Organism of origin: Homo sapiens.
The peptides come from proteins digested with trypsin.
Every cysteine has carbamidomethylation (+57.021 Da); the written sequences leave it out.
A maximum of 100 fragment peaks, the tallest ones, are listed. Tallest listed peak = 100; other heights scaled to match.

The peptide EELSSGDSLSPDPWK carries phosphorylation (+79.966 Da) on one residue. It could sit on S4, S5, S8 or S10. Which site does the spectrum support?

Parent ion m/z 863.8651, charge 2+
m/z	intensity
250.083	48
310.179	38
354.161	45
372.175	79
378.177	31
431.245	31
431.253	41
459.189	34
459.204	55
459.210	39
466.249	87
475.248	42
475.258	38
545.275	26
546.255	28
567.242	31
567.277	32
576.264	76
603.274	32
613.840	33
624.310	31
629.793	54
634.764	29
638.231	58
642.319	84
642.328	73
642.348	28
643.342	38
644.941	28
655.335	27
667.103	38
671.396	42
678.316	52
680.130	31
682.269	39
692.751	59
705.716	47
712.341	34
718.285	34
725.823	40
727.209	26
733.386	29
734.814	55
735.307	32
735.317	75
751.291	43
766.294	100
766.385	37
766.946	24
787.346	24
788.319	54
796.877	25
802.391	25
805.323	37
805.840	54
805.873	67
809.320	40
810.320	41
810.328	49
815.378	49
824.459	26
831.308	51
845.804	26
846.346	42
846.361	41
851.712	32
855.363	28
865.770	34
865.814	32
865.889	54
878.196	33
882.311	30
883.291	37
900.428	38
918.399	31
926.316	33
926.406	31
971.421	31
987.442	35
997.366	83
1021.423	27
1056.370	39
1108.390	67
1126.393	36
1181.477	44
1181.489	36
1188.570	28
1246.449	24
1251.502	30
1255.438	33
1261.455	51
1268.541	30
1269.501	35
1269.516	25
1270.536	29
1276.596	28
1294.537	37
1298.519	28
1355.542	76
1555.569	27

b8+ at 805.323, y6+ at 809.320 and b9+ at 918.399 can be explained by S10 but not by S8. The ions b8+ at 805.323, y6+ at 809.320 and y10+ at 1181.489 fit S10 and not S5. Fits S10, not S4: b4+ at 459.210, b8+ at 805.323 and y6+ at 809.320. The modification is on S10: EELSSGDSLS[Phospho]PDPWK.

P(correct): 0.99
Fragment assignments:
m/z 372.175: b3+
m/z 1355.542: y12+
m/z 735.317: y13++ isotope
m/z 642.328: y5+
m/z 734.814: y13++
m/z 354.161: b3-H2O+
m/z 810.320: y6+ isotope
m/z 725.823: y13-H2O++
m/z 809.320: y6+
m/z 459.210: b4+
m/z 805.323: b8+
m/z 1181.489: y10+
m/z 987.442: b10-H3PO4+
m/z 718.285: b7+
m/z 603.274: b6+
m/z 624.310: y5-H2O+
m/z 918.399: b9+
m/z 1268.541: y11+
m/z 1251.502: y11-NH3+
m/z 634.764: y11++
m/z 855.363: prec-NH3++
m/z 545.275: y4+